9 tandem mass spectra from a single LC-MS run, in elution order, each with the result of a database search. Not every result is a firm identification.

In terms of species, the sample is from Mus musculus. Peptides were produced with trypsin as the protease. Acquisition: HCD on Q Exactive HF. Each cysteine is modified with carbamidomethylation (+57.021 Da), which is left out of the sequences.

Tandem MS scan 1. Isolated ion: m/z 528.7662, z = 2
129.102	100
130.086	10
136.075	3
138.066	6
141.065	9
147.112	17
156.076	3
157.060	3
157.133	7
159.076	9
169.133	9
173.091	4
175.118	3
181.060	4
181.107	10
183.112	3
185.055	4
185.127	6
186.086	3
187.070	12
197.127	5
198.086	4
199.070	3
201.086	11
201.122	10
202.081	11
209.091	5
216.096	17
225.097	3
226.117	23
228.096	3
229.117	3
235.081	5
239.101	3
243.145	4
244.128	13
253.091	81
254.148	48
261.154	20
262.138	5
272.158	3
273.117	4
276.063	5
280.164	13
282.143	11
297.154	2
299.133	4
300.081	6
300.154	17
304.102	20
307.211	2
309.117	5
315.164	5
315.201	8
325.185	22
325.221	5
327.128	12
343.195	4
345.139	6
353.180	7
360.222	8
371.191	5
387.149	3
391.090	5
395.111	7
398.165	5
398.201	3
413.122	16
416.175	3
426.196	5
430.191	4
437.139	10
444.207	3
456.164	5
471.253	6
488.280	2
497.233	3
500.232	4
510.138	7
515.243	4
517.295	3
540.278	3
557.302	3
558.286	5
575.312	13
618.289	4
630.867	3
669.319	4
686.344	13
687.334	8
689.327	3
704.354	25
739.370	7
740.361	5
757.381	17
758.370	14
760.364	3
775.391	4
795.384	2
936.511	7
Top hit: ADIAE(-18.01)SQVNK
Probability correct: 70%
Not ruled out: ADIAES(-18.01)QVNK (prob. 15%)
Observed mass: 1055.518 Da
Fragment ions, assuming the first: y1-H2O+ at 129.102; y2+ at 261.154; y7+ at 757.381; b3+ at 300.154; y1+ at 147.112; y2-NH3+ at 244.128; y5+ at 575.312; y6+ at 686.344; b2+ at 187.070; int E(-18.01)SQ at 327.128; b3-H2O+ at 282.143; y1-NH3+ at 130.086; a2+ at 159.076; y3+ at 360.222; b4-H2O+ at 353.180; y7-H2O+ at 739.370; y4-NH3+ at 471.253; int E(-18.01)SQ-H2O at 309.117; int SQV at 315.164; b4+ at 371.191; int E(-18.01)SQV at 426.196; int AE(-18.01)SQ at 398.165; y5-NH3+ at 558.286; y3-NH3+ at 343.195; y2-H2O+ at 243.145; y6-NH3+ at 669.319; a3+ at 272.158; y5-H2O+ at 557.302; int SQV-H2O at 297.154; y4+ at 488.280

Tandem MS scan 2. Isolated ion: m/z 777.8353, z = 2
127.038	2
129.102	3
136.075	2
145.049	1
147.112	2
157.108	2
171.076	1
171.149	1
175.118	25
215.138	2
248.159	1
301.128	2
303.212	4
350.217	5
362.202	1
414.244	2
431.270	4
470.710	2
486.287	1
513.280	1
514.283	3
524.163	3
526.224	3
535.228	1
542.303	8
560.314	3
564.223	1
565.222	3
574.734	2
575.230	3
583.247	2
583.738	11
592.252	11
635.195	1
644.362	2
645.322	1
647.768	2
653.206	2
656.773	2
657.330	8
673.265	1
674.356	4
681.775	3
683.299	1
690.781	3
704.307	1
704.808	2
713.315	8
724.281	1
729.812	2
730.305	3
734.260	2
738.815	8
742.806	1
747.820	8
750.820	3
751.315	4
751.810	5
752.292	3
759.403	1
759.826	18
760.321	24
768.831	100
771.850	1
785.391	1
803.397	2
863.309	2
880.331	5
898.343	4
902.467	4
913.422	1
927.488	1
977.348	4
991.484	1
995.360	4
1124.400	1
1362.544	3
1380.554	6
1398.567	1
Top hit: ELENEVENEQKR with a calcium ion in place of two protons (+37.947 Da); the site is not settled
Probability correct: 90%
Observed mass: 1553.656 Da
Fragment ions: parent-H2O++ at 768.831; y1+ at 175.118; y11++ at 713.315; y5-NH3+ at 657.330; y4-H2O+ at 542.303; b11+ at 1380.554; b8+ at 995.360; y5+ at 674.356; b8-H2O+ at 977.348; y3+ at 431.270; y2+ at 303.212; y7+ at 902.467; b11-H2O+ at 1362.544; b11++ at 690.781; b4+ at 524.163; b11-H2O++ at 681.775; y4+ at 560.314; b5+ at 653.206; y6+ at 803.397; y1-H2O+ at 157.108; y11-NH3++ at 704.808; y10-H2O++ at 647.768; b7-H2O+ at 863.309; b6-H2O+ at 734.260; y10++ at 656.773; y3-NH3+ at 414.244; a2+ at 215.138; b5-H2O+ at 635.195; b9+ at 1124.400; y11-H2O++ at 704.307; y6-H2O+ at 785.391

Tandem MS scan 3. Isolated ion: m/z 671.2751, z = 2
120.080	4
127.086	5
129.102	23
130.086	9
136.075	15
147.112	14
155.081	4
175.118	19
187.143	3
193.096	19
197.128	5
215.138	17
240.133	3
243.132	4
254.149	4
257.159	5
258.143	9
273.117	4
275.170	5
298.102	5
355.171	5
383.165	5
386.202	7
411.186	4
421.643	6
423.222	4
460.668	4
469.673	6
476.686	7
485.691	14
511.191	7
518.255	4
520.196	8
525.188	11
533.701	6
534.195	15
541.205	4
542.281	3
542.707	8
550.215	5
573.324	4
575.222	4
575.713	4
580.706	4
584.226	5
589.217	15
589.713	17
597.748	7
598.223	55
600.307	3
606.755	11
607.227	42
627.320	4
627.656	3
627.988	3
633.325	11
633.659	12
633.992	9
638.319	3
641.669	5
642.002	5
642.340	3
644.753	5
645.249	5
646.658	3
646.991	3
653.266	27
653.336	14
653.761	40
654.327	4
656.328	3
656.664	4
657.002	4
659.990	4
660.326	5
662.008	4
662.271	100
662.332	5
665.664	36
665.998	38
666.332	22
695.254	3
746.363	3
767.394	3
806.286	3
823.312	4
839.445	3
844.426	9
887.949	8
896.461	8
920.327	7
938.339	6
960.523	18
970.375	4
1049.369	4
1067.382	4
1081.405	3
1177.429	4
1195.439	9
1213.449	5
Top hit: ELEGEVENEQK, carrying a calcium ion in place of two protons (+37.947 Da) at an undetermined site
Probability correct: 90%
Observed mass: 1340.536 Da
Fragment ions: parent-H2O++ at 662.271; y1-H2O+ at 129.102; a2+ at 215.138; y8++ at 485.691; y1+ at 147.112; y10++ at 606.755; b10+ at 1195.439; y1-NH3+ at 130.086; y2-NH3+ at 258.143; y8-H2O++ at 476.686; y3-H2O+ at 386.202; b8-H2O+ at 920.327; y10-H2O++ at 597.748; b8+ at 938.339; y2+ at 275.170; y9++ at 550.215; y2-H2O+ at 257.159; b10-H2O+ at 1177.429; b9+ at 1067.382; y4+ at 518.255; b4-H2O+ at 411.186; y9-H2O++ at 541.205; b9-H2O+ at 1049.369; b2+ at 243.132; y8+ at 970.375; b6+ at 695.254; y9-H2O+ at 1081.405; b7-H2O+ at 806.286; y6+ at 746.363

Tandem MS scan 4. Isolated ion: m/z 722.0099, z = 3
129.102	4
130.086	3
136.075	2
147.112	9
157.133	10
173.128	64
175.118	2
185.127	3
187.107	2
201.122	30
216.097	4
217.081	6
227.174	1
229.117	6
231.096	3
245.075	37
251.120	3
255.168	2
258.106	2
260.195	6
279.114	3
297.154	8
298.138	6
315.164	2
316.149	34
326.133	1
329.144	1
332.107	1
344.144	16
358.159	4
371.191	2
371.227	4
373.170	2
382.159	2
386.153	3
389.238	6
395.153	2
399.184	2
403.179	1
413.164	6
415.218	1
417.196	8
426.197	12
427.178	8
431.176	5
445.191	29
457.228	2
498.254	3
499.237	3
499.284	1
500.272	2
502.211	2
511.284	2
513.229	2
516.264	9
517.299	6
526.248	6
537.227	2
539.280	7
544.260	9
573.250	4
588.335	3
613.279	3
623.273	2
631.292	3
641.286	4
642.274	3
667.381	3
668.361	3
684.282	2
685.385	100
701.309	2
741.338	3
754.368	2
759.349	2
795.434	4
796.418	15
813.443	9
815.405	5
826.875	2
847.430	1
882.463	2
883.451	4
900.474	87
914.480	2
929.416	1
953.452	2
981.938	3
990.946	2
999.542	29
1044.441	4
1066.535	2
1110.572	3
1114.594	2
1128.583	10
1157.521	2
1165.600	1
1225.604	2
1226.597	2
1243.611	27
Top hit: ALQEAHQQTLDDLQAEED(-18.01)K
Probability correct: 25%
Not ruled out: ALQEAHQQTLDDLQAEE(-18.01)DK (prob. 5%)
Observed mass: 2163.008 Da
Fragment ions, assuming the first: a2+ at 157.133; y1+ at 147.112; y5+ at 573.250; y1-H2O+ at 129.102; y9+ at 1044.441; y1-NH3+ at 130.086; b2+ at 185.127; y17-NH3++ at 981.938; y7-NH3++ at 399.184; y3+ at 373.170; y6+ at 701.309; y4+ at 502.211; y10+ at 1157.521; y6-NH3+ at 684.282; y8+ at 929.416

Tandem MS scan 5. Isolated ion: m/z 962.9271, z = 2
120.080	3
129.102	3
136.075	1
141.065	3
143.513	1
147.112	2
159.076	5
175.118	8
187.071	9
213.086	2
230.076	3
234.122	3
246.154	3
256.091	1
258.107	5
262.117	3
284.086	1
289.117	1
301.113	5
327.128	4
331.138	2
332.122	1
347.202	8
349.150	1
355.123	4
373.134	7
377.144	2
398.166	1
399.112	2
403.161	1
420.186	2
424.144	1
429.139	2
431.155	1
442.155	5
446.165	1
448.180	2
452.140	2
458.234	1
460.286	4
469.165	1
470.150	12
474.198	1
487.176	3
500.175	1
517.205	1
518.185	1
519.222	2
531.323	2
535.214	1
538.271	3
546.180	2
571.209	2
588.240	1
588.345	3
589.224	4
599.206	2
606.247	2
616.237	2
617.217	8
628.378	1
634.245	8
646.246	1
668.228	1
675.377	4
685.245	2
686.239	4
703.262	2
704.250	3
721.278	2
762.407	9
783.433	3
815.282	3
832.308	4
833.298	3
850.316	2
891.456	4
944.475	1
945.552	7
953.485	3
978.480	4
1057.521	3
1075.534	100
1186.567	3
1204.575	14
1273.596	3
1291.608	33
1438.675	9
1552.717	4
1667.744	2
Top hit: N(+0.98)AADNFSEPSESSGAITAR
Probability correct: 95%
Formula: C78H121N23O34; Share of listed intensity explained: 79%; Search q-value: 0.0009; From protein: Titin (Ttn, A2ASS6); Residues: 26470-26488; Observed mass: 1923.840 Da
Fragment ions: y11+ at 1075.534; y13+ at 1291.608; y12+ at 1204.575; b5-NH3+ at 470.150; y8+ at 762.407; y14+ at 1438.675; b2+ at 187.071; y3+ at 347.202; b6+ at 634.245; b6-NH3+ at 617.217; y1+ at 175.118; b4+ at 373.134; int ADN at 301.113; a2+ at 159.076; b3+ at 258.107; b8-H2O+ at 832.308; y10+ at 978.480; y9+ at 891.456; y7+ at 675.377; y15+ at 1552.717; b4-H2O+ at 355.123; y4+ at 460.286; y11-H2O+ at 1057.521; int DN at 230.076; b5+ at 487.176; Imm-F at 120.080; y2+ at 246.154; int NF at 262.117; y6+ at 588.345; b7-NH3+ at 704.250; b8-NH3+ at 833.298; int NF-CO at 234.122; y12-H2O+ at 1186.567; y13-H2O+ at 1273.596; y11++ at 538.271; int DNF at 377.144; b8+ at 850.316; b7-H2O+ at 703.262; int ADNF at 448.180; a6+ at 606.247; b6-H2O+ at 616.237; y5+ at 531.323; y16+ at 1667.744; b7+ at 721.278; int NFS-H2O at 331.138; b5-H2O+ at 469.165; int NFS at 349.150

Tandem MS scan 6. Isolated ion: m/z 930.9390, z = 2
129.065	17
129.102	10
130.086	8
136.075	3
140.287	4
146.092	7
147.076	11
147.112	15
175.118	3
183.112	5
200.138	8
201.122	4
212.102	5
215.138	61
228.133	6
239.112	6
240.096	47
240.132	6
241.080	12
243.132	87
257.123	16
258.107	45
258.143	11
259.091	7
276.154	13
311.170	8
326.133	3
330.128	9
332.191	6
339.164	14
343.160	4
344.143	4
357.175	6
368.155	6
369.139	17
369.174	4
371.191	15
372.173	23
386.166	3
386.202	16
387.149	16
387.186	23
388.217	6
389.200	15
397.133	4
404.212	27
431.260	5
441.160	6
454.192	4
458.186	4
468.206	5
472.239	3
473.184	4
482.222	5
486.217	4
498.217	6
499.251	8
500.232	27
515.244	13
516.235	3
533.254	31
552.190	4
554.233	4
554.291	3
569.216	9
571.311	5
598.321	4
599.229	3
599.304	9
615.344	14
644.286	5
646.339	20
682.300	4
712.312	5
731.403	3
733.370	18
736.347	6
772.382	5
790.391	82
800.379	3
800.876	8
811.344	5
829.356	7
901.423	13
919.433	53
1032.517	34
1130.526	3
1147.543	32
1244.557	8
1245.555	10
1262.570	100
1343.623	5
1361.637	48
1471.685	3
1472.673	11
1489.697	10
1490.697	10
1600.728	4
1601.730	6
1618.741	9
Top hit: LEQ(+0.98)QVDDLEGSLEQEK
Probability correct: 90%
Formula: C77H125N19O34; Share of listed intensity explained: 77%; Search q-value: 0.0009; Observed mass: 1859.863 Da
Fragment ions: y11+ at 1262.570; b2+ at 243.132; y7+ at 790.391; a2+ at 215.138; y8+ at 919.433; y12+ at 1361.637; int Q(+0.98)Q at 258.107; y9+ at 1032.517; y10+ at 1147.543; y4+ at 533.254; b4+ at 500.232; y3+ at 404.212; b3+ at 372.173; y3-NH3+ at 387.186; y5+ at 646.339; y6+ at 733.370; int EQ(+0.98)Q-H2O at 369.139; y3-H2O+ at 386.202; int EQ(+0.98)Q at 387.149; int LEQ at 371.191; y1+ at 147.112; y2+ at 276.154; y8-H2O+ at 901.423; y4-H2O+ at 515.244; int EQ(+0.98)-H2O at 241.080; y13-NH3+ at 1472.673; y2-H2O+ at 258.143; y13+ isotope at 1490.697; y1-H2O+ at 129.102; y11-H2O+ isotope at 1245.555; y13+ at 1489.697; b5+ at 599.304; y14+ at 1618.741; int VDD at 330.128; y1-NH3+ at 130.086; y11-H2O+ at 1244.557; int QV-CO at 200.138; int EQ(+0.98) at 259.091; b7+ at 829.356; int QV at 228.133; int Q(+0.98)QV at 357.175; y14-H2O+ isotope at 1601.730; y13-H2O++ at 736.347; int SL-H2O at 183.112; b4-H2O+ at 482.222; b7-H2O+ at 811.344; y12-H2O+ at 1343.623; y7-H2O+ at 772.382; y14-H2O+ at 1600.728; int DDLE at 473.184; int QVD at 343.160; int DDL at 344.143; int EQ(+0.98)QV at 486.217; int SL at 201.122; int QVDD at 458.186; a4+ at 472.239; y10-NH3+ at 1130.526; y13-H2O+ at 1471.685

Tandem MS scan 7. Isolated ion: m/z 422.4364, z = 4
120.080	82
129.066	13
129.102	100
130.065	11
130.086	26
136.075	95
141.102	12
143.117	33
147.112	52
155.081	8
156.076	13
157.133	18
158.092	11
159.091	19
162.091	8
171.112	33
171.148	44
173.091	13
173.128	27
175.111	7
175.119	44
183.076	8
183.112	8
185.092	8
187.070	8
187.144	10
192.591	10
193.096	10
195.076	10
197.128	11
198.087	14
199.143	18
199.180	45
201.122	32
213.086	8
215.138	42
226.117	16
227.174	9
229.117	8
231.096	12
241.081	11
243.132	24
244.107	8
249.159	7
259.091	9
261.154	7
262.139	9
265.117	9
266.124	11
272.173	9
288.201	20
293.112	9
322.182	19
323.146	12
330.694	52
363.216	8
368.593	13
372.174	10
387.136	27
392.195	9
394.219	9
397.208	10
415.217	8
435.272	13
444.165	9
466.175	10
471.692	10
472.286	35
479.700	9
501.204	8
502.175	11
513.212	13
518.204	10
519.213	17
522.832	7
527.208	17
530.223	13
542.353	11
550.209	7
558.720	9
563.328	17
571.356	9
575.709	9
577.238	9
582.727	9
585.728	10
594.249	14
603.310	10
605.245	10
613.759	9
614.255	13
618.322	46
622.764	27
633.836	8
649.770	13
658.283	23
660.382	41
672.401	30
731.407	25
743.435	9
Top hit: LEEAGGATSAQIEMNK with a calcium ion in place of two protons (+37.947 Da); the site is not settled
Probability correct: 90%
Observed mass: 1685.716 Da
Fragment ions: y1-H2O+ at 129.102; y1+ at 147.112; a2+ at 215.138; y12++ at 622.764; y1-NH3+ at 130.086; b2+ at 243.132; y13++ at 658.283; y11++ at 594.249; y12-NH3++ at 614.255; y9++ at 530.223; y13-NH3++ at 649.770; b3+ at 372.174; y3+ at 392.195; y8++ at 479.700; y12-H2O++ at 613.759; y2+ at 261.154

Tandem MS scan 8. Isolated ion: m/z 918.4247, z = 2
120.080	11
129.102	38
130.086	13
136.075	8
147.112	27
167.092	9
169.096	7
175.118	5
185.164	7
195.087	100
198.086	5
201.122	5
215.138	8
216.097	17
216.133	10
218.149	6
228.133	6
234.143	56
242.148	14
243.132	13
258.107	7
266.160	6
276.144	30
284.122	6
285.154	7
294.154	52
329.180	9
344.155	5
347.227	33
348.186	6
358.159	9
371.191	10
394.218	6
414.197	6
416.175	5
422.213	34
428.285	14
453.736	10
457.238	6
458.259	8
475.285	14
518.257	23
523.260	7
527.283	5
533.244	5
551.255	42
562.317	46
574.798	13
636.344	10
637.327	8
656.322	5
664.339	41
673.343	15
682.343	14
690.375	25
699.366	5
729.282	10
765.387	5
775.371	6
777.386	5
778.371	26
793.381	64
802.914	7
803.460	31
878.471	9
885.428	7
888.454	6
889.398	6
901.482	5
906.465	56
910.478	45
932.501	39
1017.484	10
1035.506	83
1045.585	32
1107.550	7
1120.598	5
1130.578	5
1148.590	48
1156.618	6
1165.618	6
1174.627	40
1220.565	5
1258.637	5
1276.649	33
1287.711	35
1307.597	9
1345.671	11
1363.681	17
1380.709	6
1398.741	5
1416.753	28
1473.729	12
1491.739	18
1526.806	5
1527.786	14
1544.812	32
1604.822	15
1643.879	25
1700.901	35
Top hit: N(+0.98)SVNLSWQQPAFDGGSK
Probability correct: 50%
Not ruled out: NSVN(+0.98)LSWQQPAFDGGSK (prob. 20%)
Observed mass: 1834.835 Da
Fragment ions, assuming the first: y2+ at 234.143; y1-H2O+ at 129.102; y1+ at 147.112; y8+ at 778.371; y1-NH3+ at 130.086; Imm-F at 120.080; y2-H2O+ at 216.133; y12+ at 1307.597; b3-H2O+ at 284.122; y4+ at 348.186; y9-NH3+ at 889.398; b4+ at 416.175; y11+ at 1220.565

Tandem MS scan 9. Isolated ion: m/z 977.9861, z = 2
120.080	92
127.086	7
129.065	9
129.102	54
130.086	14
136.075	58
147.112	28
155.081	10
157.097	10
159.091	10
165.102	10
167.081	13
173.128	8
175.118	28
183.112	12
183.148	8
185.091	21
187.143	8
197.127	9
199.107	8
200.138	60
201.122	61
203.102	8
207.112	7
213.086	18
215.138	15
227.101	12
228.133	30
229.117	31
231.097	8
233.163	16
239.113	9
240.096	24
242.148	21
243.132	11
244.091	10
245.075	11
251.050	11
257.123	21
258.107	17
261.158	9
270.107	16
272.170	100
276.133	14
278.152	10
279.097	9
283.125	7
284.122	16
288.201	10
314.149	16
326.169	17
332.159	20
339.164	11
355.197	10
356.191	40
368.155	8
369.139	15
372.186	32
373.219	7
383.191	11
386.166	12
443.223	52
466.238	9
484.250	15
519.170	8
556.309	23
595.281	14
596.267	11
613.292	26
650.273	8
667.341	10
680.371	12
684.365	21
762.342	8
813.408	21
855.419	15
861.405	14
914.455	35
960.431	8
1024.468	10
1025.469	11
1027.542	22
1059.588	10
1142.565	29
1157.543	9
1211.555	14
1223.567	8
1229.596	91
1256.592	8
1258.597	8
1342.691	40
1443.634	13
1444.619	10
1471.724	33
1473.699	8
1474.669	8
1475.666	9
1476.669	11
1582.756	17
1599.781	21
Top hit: NLQQEISDLTEQIAE(-18.01)GGK
Probability correct: 90%
Formula: C82H135N23O32; Share of listed intensity explained: 43%; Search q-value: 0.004; Observed mass: 1953.958 Da
Fragment ions: y12+ at 1229.596; a2+ at 200.138; y1-H2O+ at 129.102; y5+ at 443.223; y13+ at 1342.691; b3+ at 356.191; y9+ at 914.455; y14+ at 1471.724; y4+ at 372.186; b2+ at 228.133; b10+ at 1142.565; y1+ at 147.112; b5+ at 613.292; int AE(-18.01)G at 240.096; y6+ at 556.309; y10+ at 1027.542; b7+ at 813.408; y7+ at 684.365; y15+ at 1599.781; y15-NH3+ at 1582.756; b4+ at 484.250; y16-H2O++ at 855.419; y1-NH3+ at 130.086; b5-H2O+ at 595.281; int QQE at 386.166; b3-NH3+ at 339.164; b5-NH3+ at 596.267; y7-NH3+ at 667.341; b4-H2O+ at 466.238; y3+ at 261.158; int QQE-H2O at 368.155